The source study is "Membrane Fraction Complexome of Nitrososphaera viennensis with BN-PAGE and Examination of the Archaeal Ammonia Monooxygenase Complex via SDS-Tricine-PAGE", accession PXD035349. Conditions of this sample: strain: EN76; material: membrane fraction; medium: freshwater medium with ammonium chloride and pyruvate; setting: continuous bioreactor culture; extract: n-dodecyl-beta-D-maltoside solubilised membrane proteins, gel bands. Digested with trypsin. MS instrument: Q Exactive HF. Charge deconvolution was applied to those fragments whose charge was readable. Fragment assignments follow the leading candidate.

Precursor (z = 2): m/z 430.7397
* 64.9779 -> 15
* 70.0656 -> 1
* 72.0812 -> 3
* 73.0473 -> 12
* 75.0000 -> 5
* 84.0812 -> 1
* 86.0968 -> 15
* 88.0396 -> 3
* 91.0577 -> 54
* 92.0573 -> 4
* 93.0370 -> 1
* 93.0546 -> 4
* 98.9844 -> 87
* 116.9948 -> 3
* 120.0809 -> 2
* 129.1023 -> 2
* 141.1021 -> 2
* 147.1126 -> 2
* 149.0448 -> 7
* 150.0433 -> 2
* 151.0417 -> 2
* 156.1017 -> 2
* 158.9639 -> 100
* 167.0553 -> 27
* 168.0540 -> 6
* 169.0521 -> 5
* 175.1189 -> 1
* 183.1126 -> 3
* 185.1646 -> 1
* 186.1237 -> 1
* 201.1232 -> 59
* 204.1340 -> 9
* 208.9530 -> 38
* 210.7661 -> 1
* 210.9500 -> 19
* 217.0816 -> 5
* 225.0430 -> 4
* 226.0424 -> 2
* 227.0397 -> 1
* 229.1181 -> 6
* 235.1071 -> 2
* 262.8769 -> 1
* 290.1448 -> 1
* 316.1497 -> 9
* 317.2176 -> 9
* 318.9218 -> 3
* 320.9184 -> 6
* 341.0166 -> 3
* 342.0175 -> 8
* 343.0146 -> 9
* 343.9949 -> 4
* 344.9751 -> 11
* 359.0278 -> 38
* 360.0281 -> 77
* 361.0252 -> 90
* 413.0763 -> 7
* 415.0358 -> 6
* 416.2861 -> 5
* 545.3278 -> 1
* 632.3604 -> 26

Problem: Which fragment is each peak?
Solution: 147.11 = y1 +K; 204.13 = y2 +G; 317.22 = y3 +L; 416.29 = y4 +V; 545.33 = y5 +E; 632.36 = y6 +S; 229.12 = b2 +DI; 316.15 = b3 +S; 129.10 = y1-H2O; 186.12 = y2-H2O; 88.04 = a1; 201.12 = a2; 72.08 = imm. V; 84.08 = imm. K-NH3; 86.10 = imm. L/I

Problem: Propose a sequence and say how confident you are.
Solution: DISEVLGK
Confidence in the match: 99%

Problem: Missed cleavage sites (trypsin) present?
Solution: Zero missed sites.